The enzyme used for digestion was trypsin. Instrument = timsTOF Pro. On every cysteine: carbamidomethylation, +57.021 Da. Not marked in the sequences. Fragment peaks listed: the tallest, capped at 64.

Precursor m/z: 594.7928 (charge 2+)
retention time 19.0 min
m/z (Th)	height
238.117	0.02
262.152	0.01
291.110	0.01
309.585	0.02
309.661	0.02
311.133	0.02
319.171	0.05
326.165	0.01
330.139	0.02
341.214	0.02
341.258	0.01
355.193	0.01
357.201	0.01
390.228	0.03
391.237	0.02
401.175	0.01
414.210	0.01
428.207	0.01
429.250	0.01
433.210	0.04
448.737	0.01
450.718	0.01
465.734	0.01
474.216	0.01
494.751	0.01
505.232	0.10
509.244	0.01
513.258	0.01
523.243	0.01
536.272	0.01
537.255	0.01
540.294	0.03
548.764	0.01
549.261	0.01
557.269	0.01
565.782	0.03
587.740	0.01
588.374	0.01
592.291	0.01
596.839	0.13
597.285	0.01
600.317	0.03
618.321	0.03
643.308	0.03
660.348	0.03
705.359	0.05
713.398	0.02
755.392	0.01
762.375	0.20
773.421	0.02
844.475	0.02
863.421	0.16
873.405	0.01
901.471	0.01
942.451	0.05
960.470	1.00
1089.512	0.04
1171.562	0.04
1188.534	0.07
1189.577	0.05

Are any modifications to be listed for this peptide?
No, none to report.

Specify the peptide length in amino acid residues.
12 residues long.

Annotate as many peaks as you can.
309.661: y6^2, 319.171: y3, 326.165: b3, 505.232: y5, 600.317: y6-H2O, 618.321: y6, 705.359: y7, 755.392: b8, 762.375: y8, 863.421: y9, 942.451: y10-H2O, 960.470: y10, 1089.512: y11

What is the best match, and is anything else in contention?
  VEPTGSLADSGR (99%)

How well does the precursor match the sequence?
That is an error of -6.0 ppm, since the calculated m/z is 594.7964.

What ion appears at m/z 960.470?
The peak at m/z 960.470 is assigned to y10, which represents the last 10 residues (PTGSLADSGR), charge 1+.